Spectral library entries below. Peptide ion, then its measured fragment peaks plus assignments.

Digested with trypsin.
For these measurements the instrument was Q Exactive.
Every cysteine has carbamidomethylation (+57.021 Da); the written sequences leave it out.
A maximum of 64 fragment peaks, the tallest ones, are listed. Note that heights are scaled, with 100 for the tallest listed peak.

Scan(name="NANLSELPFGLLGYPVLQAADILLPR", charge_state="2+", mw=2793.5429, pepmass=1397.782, mz_values=[2053.186,1305.790,1525.876,1638.954,611.424,1809.065,1468.854,272.171,2166.268,1752.044,413.214,742.373,725.348,300.130,2382.339,1109.670,868.525,611.278,629.289,996.584,1956.140,612.263,528.318,708.321,498.340,2295.315,415.234,385.255,720.408,2035.169,748.404,594.251,595.237,797.488,302.150,726.452,387.239,707.336,368.193,500.323,2055.171,697.352,585.341,695.373,690.308,515.246,330.166,724.363,680.330,577.224,396.187,426.198,1156.602,497.234,921.544,272.136,1208.743,385.219,483.217,481.277,500.247,509.282], intensity_values=[100.0,55.9,38.4,22.5,15.8,13.2,10.5,8.6,8.4,6.7,5.9,5.6,5.2,5.1,4.9,4.6,4.4,4.1,4.1,4.0,3.7,3.7,3.5,3.5,3.4,3.2,3.2,3.1,3.0,3.0,2.9,2.8,2.2,2.1,2.1,2.1,2.0,1.8,1.8,1.7,1.7,1.6,1.5,1.5,1.4,1.4,1.3,1.3,1.2,1.2,1.2,1.2,1.2,1.1,1.1,1.1,1.1,1.1,1.1,1.1,1.1,1.0], ion=["y(19)","y(12)","y(14)","y(15)","y(5)","y(17)","y(13)","y(2)","y(20)","y(16)","b(4)","b(7)","b(7)-17","b(3)","y(22)","y(10)","y(8)","b(6)-18","b(6)","y(9)","y(18)","b(6)-17","internal PFGLL","","y(4)","y(21)","internal LPFG","y(3)","","y(19)-18","","","","y(7)","internal PFG","y(6)","","","","","","","internal PFGLLG","","","","internal LSE","b(7)-18","","","b(4)-17","","b(11)","","","a(3)","y(11)","a(4)","b(5)-17","","b(5)",""])
Assignment confidence: 0.99

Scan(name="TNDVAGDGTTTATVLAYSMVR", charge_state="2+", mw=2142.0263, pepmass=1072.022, mz_values=[1713.852,1642.816,331.125,1312.688,1470.763,1110.597,1211.650,726.362,1585.807,839.446,1039.566,1413.733,1565.393,1624.795,938.511,391.350,492.261,655.324,198.715,1055.511,431.188,391.321,391.390,1695.832,1672.421,402.199,1599.785,1565.718,1566.069,1795.896,385.172,198.727,838.841,1145.374,1328.165,430.194,314.099,916.489,1178.329,1079.270,1156.589,329.146,483.223,367.163,1006.454,962.461,456.207,900.461,175.119,257.161,557.932,268.981,313.116,471.282,187.108,435.190,429.935,391.489,391.547,412.438,363.124,230.077,206.266,152.431], intensity_values=[100.0,84.7,61.8,43.6,42.0,39.2,38.4,32.5,29.2,29.0,28.4,25.9,19.9,17.1,15.2,14.3,13.4,13.0,13.0,11.3,8.5,8.1,7.6,7.4,7.2,6.7,6.4,6.4,6.3,6.2,6.1,5.9,5.2,5.1,5.0,4.8,4.7,4.6,4.6,4.5,4.4,4.3,4.3,4.2,4.1,4.0,3.9,3.8,3.8,3.5,3.3,3.1,3.0,2.9,2.8,2.7,2.7,2.7,2.6,2.6,2.5,2.4,2.3,2.2], ion=["y(17)","y(16)","b(3)","y(12)","y(14)","y(10)","y(11)","y(6)","","y(7)","y(9)","y(13)","","y(16)-18","y(8)","","y(4)","y(5)","","","","","","y(17)-18","","a(4)","","","","y(18)-17","","","","","","b(4)","b(3)-17","","","","","internal NDV","b(5)-18","","","","","","y(1)","y(2)-17","","","b(3)-18","","","","","","","","","internal ND","",""])
Assignment confidence: 0.99

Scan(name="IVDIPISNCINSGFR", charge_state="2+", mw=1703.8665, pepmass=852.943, mz_values=[1264.610,328.187,1054.474,185.165,213.160,1492.723,1167.558,967.442,183.149,1247.590,201.124,413.276,1377.700,211.144,580.282,1246.600,1547.831,693.369], intensity_values=[100.0,32.6,21.7,8.3,8.1,7.6,7.3,5.5,5.3,4.1,4.0,3.3,3.1,2.8,2.7,2.2,1.6,1.3], ion=["y(11)","b(3)","y(9)","a(2)","b(2)","y(13)","y(10)","y(8)","internal IP-28","y(11)-17","internal IS","","y(12)","internal IP","y(5)","y(11)-18","","y(6)"])
Assignment confidence: 0.99